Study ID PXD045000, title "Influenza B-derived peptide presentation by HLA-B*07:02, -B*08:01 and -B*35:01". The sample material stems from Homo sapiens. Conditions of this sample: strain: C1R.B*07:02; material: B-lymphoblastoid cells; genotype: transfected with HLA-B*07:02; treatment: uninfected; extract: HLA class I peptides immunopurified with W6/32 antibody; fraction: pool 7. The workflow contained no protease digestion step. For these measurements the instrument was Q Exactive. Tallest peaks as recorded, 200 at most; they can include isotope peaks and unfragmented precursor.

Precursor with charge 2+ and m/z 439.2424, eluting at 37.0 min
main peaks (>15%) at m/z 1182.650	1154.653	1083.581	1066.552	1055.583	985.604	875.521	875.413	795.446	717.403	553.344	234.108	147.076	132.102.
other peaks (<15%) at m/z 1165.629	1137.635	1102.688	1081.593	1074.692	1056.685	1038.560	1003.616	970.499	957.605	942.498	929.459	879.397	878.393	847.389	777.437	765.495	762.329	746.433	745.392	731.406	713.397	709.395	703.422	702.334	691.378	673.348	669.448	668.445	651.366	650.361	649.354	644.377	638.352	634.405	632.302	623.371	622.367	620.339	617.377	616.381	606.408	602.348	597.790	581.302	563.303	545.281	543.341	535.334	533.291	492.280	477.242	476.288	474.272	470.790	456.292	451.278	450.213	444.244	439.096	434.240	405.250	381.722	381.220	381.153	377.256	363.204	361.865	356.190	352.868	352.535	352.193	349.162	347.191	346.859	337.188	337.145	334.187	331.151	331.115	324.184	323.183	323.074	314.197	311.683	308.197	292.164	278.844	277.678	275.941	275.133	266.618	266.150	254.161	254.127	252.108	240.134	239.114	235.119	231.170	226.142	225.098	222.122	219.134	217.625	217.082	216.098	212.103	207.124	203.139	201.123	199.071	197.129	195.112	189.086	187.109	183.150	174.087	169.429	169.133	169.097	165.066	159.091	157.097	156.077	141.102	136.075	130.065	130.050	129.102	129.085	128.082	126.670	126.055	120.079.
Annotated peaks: [(147.076, "y1"), (234.108, "y2"), (347.191, "y3"), (444.244, "y4"), (638.352, "y6"), (169.097, "b2"), (240.134, "b3"), (337.188, "b4"), (434.240, "b5"), (644.377, "b7"), (731.406, "b8"), (130.050, "y1-NH3"), (216.098, "y2-H2O"), (217.082, "y2-NH3"), (620.339, "y6-H2O"), (691.378, "y7-H2O"), (222.122, "b3-H2O"), (713.397, "b8-H2O"), (141.102, "a2"), (616.381, "a7")]
Leading candidate: APAPPPLSQ, fairly high
Molecular formula: C40H64N10O12
Precursor mass error: -0.3 ppm
Share of listed intensity explained: 11%
From protein: Histone-lysine N-methyltransferase EHMT2 (EHMT2, Q96KQ7)
Protein's organism: Homo sapiens
Precursor neutral mass: 876.470 Da
Residues whose order the peaks leave open: A1-P2